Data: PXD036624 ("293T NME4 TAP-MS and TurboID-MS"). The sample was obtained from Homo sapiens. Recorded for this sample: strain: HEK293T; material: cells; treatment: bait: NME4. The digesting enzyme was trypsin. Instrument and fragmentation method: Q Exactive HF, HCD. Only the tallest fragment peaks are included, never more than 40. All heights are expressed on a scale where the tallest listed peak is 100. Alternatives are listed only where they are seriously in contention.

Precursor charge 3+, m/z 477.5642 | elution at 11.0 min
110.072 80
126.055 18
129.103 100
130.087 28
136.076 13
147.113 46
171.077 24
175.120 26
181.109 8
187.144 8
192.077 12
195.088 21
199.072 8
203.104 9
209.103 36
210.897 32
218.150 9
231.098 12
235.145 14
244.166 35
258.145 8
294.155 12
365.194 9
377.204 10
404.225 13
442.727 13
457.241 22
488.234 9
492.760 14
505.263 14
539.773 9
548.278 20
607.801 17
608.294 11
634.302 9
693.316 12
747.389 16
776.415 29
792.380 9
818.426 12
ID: ESTEAHGTIQTEK (prob. 99%)
Modifications: none
Elemental formula: C58H95N17O25
Calculated mass: 1429.6685 Da
Source protein: Keratin-like protein KRT222 (KRT222, Q8N1A0)
Location: 211-223
Taxon: Homo sapiens
Precursor neutral mass: 1429.671 Da
Matched peaks: y1-H2O+ 129.103; imm. H 110.072; y1+ 147.113; y7+ 776.415; y1-NH3+ 130.087; y8++ 457.241; y10-H2O++ 548.278; y11++ 607.801; y4+ 505.263; y9++ 492.760; y3+ 377.204; y4-NH3+ 488.234; b2-H2O+ 199.072; y2-H2O+ 258.145